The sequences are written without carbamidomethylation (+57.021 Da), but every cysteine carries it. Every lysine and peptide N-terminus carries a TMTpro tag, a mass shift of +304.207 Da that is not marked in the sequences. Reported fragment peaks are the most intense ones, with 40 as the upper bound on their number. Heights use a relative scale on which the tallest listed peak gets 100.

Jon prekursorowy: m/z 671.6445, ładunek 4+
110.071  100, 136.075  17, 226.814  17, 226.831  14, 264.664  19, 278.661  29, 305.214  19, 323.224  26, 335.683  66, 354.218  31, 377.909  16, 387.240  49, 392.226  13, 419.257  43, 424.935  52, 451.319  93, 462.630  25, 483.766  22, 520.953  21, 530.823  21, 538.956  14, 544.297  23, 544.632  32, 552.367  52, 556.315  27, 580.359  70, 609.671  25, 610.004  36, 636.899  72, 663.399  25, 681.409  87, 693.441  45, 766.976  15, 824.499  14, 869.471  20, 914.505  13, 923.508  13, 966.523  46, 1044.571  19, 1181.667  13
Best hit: GHKEVLIFGGQEVETK, very high
Modified residues: only the fixed ones
Elemental formula: C103[13C]21H202N24[15N]6O34
Calculated monoisotopic mass: 2682.5526 Da
Precursor error: -1.4 ppm
Share of listed intensity explained: 56%
Cleavages seen: 8 of 15
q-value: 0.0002
Peaks accounted for:
451.319 → y1 +K
552.367 → y2 +T
681.409 → y3 +E
530.823 → b4 2+
354.218 → b4 3+
580.359 → b5 2+ +V
387.240 → b5 3+
636.899 → b6 2+ +L
424.935 → b6 3+
693.441 → b7 2+ +I
462.630 → b7 3+
766.976 → b8 2+ +F
663.399 → y3-H2O
110.071 → imm H
305.214 → tag ion

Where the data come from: Peptides were produced with trypsin as the protease. Spectrometer: Orbitrap Fusion Lumos.